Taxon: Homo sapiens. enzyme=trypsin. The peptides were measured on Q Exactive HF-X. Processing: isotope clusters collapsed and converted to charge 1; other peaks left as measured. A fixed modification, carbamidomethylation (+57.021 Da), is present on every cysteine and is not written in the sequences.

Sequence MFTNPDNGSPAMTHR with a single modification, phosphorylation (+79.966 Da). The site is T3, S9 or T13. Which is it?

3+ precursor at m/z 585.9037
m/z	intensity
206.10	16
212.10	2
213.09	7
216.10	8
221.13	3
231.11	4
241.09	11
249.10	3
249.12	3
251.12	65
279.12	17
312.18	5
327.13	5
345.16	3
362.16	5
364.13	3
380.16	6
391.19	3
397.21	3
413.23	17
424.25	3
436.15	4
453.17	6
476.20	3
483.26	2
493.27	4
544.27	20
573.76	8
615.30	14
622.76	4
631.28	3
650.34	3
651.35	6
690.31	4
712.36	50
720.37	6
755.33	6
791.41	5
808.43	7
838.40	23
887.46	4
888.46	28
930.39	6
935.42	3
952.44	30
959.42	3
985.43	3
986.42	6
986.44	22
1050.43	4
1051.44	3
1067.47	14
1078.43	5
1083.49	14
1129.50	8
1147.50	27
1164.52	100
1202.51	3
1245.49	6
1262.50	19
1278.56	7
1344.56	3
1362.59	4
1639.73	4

The site that agrees with y3 at 413.23, y4 at 544.27 and y6 at 712.36 is S9 and not T13. Ion(s) b3 at 380.16, y9 at 1050.43 and y11 at 1262.50: match for S9, no match for T3. The peptide is MFTNPDNGS[Phospho]PAMTHR, with the modification on S9.

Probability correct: 0.99
Matched peaks: 212.10 [internal NP], 213.09 [internal PD], 216.10 [internal TN], 221.13 [internal FT-28], 231.11 [internal FT-18], 249.12 [internal FT], 251.12 [a2], 279.12 [b2], 312.18 [y2], 327.13 [internal NPD], 362.16 [b3-18], 380.16 [b3], 391.19 [y7-98^2+], 413.23 [y3], 476.20 [b4-18], 544.27 [y4], 615.30 [y5], 690.31 [y13-98^2+], 712.36 [y6], 838.40 [y8-98], 952.44 [y9-98], 1050.43 [y9], 1051.44 [y9 iso1], 1067.47 [y10-98], 1164.52 [y11-98], 1262.50 [y11], 1278.56 [y12-98]